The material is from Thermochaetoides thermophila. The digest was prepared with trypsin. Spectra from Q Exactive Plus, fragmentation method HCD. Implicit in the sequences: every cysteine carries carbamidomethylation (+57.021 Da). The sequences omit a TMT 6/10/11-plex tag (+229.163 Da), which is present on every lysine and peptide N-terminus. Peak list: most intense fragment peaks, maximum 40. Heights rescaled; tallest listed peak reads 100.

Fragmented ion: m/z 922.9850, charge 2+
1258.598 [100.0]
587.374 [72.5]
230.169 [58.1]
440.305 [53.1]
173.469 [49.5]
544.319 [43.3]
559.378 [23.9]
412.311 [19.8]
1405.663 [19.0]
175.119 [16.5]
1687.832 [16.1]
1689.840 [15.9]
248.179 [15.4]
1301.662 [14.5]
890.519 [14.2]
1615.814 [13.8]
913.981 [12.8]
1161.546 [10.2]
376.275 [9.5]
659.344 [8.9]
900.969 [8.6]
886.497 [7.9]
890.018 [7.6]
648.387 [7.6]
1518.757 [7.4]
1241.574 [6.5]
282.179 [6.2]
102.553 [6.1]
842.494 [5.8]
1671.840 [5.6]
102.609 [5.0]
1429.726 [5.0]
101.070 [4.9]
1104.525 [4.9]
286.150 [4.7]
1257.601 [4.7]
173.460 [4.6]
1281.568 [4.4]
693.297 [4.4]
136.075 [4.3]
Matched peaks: 1258.598 y(11); 587.374 b(3); 230.169 cleaved tag; 440.305 b(2); 544.319 y(4); 559.378 a(3); 412.311 a(2); 1405.663 y(12); 175.119 y(1); 1301.662 b(10); 913.981 prec-H2O^2; 1161.546 y(10); 659.344 y(5); 1518.757 y(13); 1241.574 y(11)-NH3; 842.494 b(6); 101.070 imm Q; 1104.525 y(9); 286.150 y(2)-NH3
Proposed sequence: PLFPGTTNEDQLQR (almost certain, 99%)
Molecular formula: C78[13C]4H130N21[15N]O26
Bond coverage: 9 of 13
Protein's organism: Chaetomium thermophilum
Measured neutral mass: 1843.955 Da
Order not shown by the fragments: T7-E9, Q11-Q13